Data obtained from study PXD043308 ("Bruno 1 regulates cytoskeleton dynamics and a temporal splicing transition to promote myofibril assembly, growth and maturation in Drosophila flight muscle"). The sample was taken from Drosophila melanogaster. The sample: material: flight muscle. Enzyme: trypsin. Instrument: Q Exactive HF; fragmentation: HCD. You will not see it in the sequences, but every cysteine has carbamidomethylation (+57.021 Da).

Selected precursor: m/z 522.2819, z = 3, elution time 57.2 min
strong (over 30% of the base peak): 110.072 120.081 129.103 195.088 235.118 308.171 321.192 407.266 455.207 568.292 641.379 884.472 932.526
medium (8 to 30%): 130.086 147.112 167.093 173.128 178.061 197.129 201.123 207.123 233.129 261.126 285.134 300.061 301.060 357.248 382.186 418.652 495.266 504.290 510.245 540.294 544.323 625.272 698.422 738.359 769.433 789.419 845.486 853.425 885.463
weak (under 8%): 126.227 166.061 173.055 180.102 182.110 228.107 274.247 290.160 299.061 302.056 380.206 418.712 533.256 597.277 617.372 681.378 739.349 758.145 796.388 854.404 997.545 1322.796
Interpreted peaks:
mz,ion
110.072,immonium H
120.081,immonium F
129.103,y1-H2O
130.086,y1-NH3
147.112,y1
167.093,a2
173.055,int DG
195.088,b2
207.123,int PH-CO
228.107,b4²⁺
235.118,int PH
261.126,int LM[+15.9949]
285.134,int HF
290.160,b3-H2O
308.171,b3
321.192,y5²⁺
382.186,int PHF
407.266,y3
455.207,b4
504.290,b5-CH4SO
540.294,a5
544.323,y4
568.292,b5
641.379,y5
681.378,b6
769.433,y7
853.425,b8
884.472,y8
997.545,y9
Sequence: GHLM[+15.9949]LLDGAPHFLK
Probability correct: 0.99
Modified residues: oxidation on M4
Calculated monoisotopic mass: 1563.8232 Da
Explained intensity: 70%
Bond coverage: 11 of 13
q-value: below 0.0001
Precursor neutral mass: 1563.824 Da